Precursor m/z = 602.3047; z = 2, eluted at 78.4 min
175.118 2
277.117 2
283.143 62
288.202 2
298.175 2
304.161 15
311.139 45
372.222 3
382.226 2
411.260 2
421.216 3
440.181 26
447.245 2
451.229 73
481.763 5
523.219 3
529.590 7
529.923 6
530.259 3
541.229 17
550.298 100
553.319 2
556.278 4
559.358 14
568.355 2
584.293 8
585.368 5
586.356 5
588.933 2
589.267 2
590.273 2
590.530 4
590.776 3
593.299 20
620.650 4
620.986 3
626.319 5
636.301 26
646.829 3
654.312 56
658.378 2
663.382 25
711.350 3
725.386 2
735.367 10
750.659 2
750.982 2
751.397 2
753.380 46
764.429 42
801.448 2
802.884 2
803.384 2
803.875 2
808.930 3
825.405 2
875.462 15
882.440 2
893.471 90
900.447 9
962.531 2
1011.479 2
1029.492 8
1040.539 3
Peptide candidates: {"YFETLVFQ[Deamidated]R": 0.99}
Chemical formula: C58H82N12O16; Theoretical neutral mass: 1202.5972 Da; Precursor error: -1.9 ppm; Share of listed intensity explained: 85%; Residues the ladder does not order: none
Identified fragments: y1 (175.12), y2 (304.16), y3 (451.23), y4 (550.30), y5 (663.38), y6 (764.43), y7 (893.47), y8 (1040.54), b2 (311.14), b3 (440.18), b4 (541.23), b5 (654.31), b6 (753.38), b7 (900.45), b8 (1029.49), y7-H2O (875.46), b4-H2O (523.22), b5-H2O (636.30), b6-H2O (735.37), b7-H2O (882.44), b8-H2O (1011.48), a2 (283.14), a5 (626.32), a6 (725.39), prec-H2O^2 (593.30), internal FE (277.12)

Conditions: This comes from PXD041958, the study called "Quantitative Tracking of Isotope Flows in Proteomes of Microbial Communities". The sample: organism: acid mine drainage microbial community; material: biofilm; time: time point 0; setting: laboratory bioreactor, 40 °C, aerobic. Peptides were produced with trypsin as the protease. Peptides were fragmented with CID and the spectra were recorded on LTQ Orbitrap Velos.